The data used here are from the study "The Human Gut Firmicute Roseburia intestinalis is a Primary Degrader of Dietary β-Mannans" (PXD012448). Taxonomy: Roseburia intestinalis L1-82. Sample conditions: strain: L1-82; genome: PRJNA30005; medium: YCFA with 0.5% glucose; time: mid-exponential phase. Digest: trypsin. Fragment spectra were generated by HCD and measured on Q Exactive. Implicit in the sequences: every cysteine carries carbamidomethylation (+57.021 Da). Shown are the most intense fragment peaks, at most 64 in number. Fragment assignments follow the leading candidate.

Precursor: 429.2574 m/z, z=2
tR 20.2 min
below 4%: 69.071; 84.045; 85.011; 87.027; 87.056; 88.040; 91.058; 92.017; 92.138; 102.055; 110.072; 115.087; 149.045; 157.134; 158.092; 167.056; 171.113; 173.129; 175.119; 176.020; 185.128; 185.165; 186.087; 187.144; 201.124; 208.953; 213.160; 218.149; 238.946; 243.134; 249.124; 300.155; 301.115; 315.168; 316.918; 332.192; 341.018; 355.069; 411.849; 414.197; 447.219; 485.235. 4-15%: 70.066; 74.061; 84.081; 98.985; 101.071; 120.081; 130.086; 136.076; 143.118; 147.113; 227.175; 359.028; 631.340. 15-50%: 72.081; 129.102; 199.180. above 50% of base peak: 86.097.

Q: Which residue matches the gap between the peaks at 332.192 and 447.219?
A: The spacing of 115.027 matches aspartate (D), whose residue mass is 115.027.

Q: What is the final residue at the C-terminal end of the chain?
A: K, that is, lysine.

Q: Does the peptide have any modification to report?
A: No, there is none to report.

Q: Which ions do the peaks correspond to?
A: y1 = 147.11; y2 = 218.15; y3 = 332.19; y4 = 447.22; y6 = 631.34; b2 = 227.18; y1-H2O = 129.10; y1-NH3 = 130.09; y2-NH3 = 201.12; y3-NH3 = 315.17; a2 = 199.18; int(IA-CO) = 157.13; int(NA-CO) = 158.09; int(IA) = 185.13; int(NA) = 186.09; int(ALD) = 300.16; int(DNA) = 301.12; int(ALDN) = 414.20; imm K-NH3 = 84.08; imm L/I = 86.10; imm N = 87.06; imm D = 88.04

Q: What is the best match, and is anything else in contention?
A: LIALDNAK (0.99)

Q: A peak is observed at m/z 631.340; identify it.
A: The ion at m/z 631.340 is y6, corresponding to the last 6 residues (ALDNAK), charge 1+.